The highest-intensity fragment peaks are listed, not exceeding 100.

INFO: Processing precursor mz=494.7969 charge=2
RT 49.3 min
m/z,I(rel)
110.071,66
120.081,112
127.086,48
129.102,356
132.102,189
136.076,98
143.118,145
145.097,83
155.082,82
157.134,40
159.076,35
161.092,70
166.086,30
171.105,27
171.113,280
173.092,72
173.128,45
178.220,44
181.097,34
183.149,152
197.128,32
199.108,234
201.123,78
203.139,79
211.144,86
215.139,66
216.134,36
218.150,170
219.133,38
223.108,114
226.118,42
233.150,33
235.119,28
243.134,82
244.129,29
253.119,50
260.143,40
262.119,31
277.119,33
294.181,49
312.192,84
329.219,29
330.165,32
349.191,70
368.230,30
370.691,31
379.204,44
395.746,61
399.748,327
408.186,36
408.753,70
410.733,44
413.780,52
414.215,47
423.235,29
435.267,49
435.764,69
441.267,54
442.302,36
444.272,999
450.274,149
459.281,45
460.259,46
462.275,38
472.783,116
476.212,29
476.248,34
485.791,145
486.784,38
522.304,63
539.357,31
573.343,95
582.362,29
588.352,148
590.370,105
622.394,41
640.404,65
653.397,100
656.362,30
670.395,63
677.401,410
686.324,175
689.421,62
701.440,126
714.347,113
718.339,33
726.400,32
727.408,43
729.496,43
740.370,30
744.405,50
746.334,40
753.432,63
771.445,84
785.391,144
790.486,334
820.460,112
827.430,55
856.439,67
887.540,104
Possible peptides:
1) TPLSKLMKA (prob. 99%)
Formula: C44H81N11O12S
Theoretical neutral mass: 987.5787 Da
Precursor mass error: +0.6 ppm
Cleavages seen: 8 of 8
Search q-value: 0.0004
Matched peaks:
mz,ion
171.113,a2
181.097,b2-H2O
183.149,PL-CO internal
199.108,b2
201.123,y2-NH3
211.144,PL internal
216.134,SK internal
218.150,y2
260.143,MK internal
294.181,b3-H2O
312.192,b3
329.219,LSK internal
349.191,y3
395.746,y7++
435.267,y8-H2O++
435.764,y8-NH3++
441.267,b8-H2O++
442.302,LSKL internal
444.272,y8++
450.274,b8++
460.259,SKLM internal
462.275,y4
485.791,prec-H2O++
539.357,PLSKL internal
573.343,y5-NH3
590.370,y5
622.394,b6-H2O
640.404,b6
670.395,PLSKLM internal
677.401,y6
753.432,b7-H2O
771.445,b7
790.486,y7
887.540,y8

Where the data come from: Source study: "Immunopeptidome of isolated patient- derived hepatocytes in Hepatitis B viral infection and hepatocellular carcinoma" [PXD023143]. Species: Homo sapiens. Sample conditions: extract: HLA-I bound peptides (immunoprecipitation). Digestion: none; peptides measured without protease treatment. Acquisition details: instrument Orbitrap Fusion Lumos, fragmentation HCD.